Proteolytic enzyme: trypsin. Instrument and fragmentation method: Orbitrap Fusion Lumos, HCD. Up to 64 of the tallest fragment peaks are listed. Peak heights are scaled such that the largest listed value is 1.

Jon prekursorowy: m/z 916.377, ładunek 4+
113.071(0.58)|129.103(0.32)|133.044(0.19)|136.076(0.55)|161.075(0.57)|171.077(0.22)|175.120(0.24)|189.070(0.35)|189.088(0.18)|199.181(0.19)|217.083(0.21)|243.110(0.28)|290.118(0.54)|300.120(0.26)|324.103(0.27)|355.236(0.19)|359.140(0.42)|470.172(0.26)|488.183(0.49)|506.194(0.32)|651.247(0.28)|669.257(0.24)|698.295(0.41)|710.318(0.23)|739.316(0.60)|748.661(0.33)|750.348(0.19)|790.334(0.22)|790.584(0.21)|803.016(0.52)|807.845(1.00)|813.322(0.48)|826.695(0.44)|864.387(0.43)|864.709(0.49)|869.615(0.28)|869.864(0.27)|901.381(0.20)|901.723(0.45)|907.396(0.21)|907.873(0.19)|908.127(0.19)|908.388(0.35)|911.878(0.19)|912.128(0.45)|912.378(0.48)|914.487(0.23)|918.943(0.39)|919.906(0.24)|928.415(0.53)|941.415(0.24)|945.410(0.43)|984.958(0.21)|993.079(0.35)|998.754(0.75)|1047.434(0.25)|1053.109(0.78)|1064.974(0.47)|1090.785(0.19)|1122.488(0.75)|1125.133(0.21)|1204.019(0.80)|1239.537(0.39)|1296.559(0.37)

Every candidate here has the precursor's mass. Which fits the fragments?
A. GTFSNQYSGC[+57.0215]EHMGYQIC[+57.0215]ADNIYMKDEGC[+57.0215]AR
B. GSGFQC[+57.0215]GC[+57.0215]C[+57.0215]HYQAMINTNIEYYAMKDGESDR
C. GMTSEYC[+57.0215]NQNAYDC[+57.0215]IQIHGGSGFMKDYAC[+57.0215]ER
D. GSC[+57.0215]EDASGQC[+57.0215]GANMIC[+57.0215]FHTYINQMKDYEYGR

Choice C, GMTSEYC[+57.0215]NQNAYDC[+57.0215]IQIHGGSGFMKDYAC[+57.0215]ER.

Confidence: 99%
Annotation: 133.044 imm C(cam) | 136.076 imm Y | 161.075 a2+ | 171.077 internal TS-H2O | 175.120 y1+ | 189.070 b2+ | 189.088 internal TS | 217.083 internal SE | 243.110 internal NQ | 290.118 b3+ | 324.103 internal YC[+57.0215] | 355.236 internal IQI | 359.140 b4-H2O+ | 488.183 b5-H2O+ | 506.194 b5+ | 651.247 b6-H2O+ | 669.257 b6+ | 698.295 y5+ | 710.318 y18+++ | 739.316 y13++ | 748.661 y19+++ | 803.016 y20+++ | 807.845 y14++ | 813.322 y6+ | 826.695 y21+++ | 864.387 y15++ | 864.709 y22+++ | 907.396 y23+++ | 911.878 p-H2O++++ | 912.128 p-NH3++++ | 912.378 p-NH3++++ 13C | 919.906 y16-NH3++ | 928.415 y16++ | 941.415 y7+ | 945.410 y24+++ | 984.958 y17++ | 998.754 y25+++ | 1053.109 y26+++ | 1064.974 y18++ | 1122.488 y19++ | 1125.133 y28+++ | 1204.019 y20++ | 1239.537 y21++ | 1296.559 y22++